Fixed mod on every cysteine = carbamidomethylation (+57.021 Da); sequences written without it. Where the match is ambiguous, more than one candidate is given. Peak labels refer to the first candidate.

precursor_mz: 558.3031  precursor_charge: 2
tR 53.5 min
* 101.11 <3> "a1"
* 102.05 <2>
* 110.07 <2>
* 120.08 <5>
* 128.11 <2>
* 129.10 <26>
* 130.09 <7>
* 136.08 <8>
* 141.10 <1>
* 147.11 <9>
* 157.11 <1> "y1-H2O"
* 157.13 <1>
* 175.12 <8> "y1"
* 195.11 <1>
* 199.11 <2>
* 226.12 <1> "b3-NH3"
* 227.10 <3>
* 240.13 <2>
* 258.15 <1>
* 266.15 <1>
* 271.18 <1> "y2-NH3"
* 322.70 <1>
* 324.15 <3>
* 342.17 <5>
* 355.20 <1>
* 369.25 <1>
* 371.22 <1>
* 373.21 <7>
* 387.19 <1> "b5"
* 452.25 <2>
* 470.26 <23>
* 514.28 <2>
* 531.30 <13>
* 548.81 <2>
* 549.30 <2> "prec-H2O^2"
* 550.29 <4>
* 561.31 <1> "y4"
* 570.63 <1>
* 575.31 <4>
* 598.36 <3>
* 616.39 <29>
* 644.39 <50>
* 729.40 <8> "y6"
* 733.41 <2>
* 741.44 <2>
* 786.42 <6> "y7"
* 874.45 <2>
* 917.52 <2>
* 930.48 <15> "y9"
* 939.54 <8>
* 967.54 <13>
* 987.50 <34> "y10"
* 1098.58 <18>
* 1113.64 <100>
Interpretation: KGGSGPACLLR (confidence 0.99)
Modified residues: only the fixed ones | Calculated mass: 1114.5917 Da | Error: -0.1 ppm | Share of listed intensity explained: 18% | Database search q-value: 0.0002 | Protein match: MIP05510p (CG12973, Q9VP43) | Residues the ladder does not order: G3-S4, P6-A7, C8-L10

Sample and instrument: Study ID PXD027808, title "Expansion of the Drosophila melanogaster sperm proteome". The sample material stems from Drosophila melanogaster. Recorded for this sample: strain: w1118; material: sperm from seminal vesicles; time: 7 days old; medium: cornmeal medium. Enzymatic digestion was performed using trypsin. Acquisition instrument: Q Exactive.